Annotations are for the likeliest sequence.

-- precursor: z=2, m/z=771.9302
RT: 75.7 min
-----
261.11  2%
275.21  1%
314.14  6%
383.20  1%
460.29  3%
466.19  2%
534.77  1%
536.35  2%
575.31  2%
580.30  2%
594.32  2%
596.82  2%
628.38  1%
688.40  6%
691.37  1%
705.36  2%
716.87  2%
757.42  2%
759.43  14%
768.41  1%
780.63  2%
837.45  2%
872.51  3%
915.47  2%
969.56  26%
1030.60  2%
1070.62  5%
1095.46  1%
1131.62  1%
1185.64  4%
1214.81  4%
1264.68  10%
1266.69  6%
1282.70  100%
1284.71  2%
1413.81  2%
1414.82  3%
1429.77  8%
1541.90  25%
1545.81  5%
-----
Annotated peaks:
  275.21 y2 +KK
  460.29 y4 +AN
  575.31 y5 +D
  688.40 y6 +L
  759.43 y7 +A
  872.51 y8 +L
  969.56 y9 +P
  1070.62 y10 +T
  1185.64 y11 +D
  1282.70 y12 +P
  1429.77 y13 +F
  1264.68 y12-H2O
  837.45 b8-H2O
Peptide call: LFPDTPLALDANKK
How sure: very high, 99%
Could also be: none in contention
Modified residues: none
Elemental formula: C71H115N17O21
Calculated mass: 1541.8453 Da
Precursor mass error: +0.3 ppm
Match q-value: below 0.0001
Protein: Interleukin enhancer-binding factor 3 (ILF3, Q12906)
Organism: Homo sapiens

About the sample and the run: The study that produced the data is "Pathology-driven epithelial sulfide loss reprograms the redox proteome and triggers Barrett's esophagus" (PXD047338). Species: Homo sapiens. Sample conditions: material: esophageal biopsy. Proteolysis: trypsin. The measurements were made on timsTOF Pro 2.